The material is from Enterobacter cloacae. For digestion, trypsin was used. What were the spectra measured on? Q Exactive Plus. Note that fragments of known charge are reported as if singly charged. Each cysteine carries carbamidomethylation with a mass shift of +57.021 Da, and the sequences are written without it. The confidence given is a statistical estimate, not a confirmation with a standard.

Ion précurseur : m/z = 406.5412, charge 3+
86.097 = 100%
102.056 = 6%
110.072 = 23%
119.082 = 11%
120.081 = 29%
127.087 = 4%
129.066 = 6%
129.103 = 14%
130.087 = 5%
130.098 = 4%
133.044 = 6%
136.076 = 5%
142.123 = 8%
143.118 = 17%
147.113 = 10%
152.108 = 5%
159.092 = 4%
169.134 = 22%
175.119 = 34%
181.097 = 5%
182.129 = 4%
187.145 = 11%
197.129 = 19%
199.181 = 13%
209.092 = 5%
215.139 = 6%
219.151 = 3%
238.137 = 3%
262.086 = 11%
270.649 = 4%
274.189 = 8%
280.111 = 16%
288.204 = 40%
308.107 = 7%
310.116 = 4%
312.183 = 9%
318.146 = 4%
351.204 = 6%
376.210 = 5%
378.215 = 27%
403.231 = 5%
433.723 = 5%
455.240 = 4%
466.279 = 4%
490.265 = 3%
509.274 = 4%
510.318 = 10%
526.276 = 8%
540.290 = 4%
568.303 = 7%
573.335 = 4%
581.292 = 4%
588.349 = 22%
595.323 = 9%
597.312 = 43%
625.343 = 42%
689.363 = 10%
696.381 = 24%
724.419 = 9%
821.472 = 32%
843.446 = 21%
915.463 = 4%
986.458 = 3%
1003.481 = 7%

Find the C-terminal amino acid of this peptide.
Arginine (R).

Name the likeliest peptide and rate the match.
LTCFVGHDIR
Estimated confidence: 99%
Runners-up: nothing close

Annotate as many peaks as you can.
86.097 [immonium L/I], 110.072 [immonium H], 120.081 [immonium F], 133.044 [immonium C(cam)], 175.119 [y1], 187.145 [a2], 197.129 [b2-H2O], 215.139 [b2], 262.086 [internal-TC], 270.649 [y4 2+], 280.111 [internal-CF-CO], 288.204 [y2], 308.107 [internal-CF], 310.116 [internal-GHD], 403.231 [y3], 540.290 [y4], 597.312 [y5], 696.381 [y6], 843.446 [y7], 986.458 [y8-NH3], 1003.481 [y8]

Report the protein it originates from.
N-acetylglucosamine repressor (nagC, A0ABD0BRL5), residues 188 to 197; it is shared, with other genes numbering 1.

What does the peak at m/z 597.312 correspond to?
mz=597.312; ion=y5; description=the last 5 residues (GHDIR), charge 1+

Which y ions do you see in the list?
y1, y2, y3, y4, y5, y6, y7 and y8.